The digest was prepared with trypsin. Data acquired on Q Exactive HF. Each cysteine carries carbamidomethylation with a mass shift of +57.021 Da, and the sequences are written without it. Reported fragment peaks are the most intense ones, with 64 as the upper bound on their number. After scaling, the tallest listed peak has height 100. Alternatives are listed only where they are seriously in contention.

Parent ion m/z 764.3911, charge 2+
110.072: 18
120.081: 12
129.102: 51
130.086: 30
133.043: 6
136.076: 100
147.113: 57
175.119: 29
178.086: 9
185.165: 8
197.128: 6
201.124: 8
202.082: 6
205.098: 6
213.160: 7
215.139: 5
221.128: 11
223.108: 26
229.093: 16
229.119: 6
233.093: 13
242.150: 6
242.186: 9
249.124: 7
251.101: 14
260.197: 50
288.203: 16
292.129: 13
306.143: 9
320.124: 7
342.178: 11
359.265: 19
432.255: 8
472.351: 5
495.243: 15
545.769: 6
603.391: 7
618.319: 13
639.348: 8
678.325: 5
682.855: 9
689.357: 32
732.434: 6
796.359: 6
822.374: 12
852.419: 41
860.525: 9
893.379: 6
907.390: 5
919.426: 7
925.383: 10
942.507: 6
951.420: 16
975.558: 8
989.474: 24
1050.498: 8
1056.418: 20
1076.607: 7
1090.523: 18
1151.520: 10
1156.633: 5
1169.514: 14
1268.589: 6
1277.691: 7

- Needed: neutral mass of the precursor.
  Result 1526.768 Da; calc: (m/z − 1.00728) × 2.

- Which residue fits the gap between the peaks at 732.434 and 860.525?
  The distance between the peaks is 128.091, which fits the residue mass of lysine (K), 128.095.

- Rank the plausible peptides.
    YSSNTDKEMIVLK [confident]

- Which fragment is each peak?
  147.113 (y1) | 260.197 (y2) | 359.265 (y3) | 472.351 (y4) | 603.391 (y5) | 732.434 (y6) | 860.525 (y7) | 975.558 (y8) | 1076.607 (y9) | 1277.691 (y11) | 639.348 (y11++) | 682.855 (y12++) | 251.101 (b2) | 796.359 (b7) | 925.383 (b8) | 1056.418 (b9) | 1169.514 (b10) | 1268.589 (b11) | 129.102 (y1-H2O) | 130.086 (y1-NH3) | 242.186 (y2-H2O) | 233.093 (b2-H2O) | 320.124 (b3-H2O) | 907.390 (b8-H2O) | 1151.520 (b10-H2O) | 223.108 (a2) | 185.165 (internal IV-CO) | 202.082 (internal SN) | 213.160 (internal IV) | 136.076 (Imm-Y)
Apparently also in the isolation window: TFGATVEGSPSMSTR (2+), giving 175.119 (y1) | 249.124 (b2) | 306.143 (b3) | 678.325 (y6) | 822.374 (y8) | 951.420 (y9)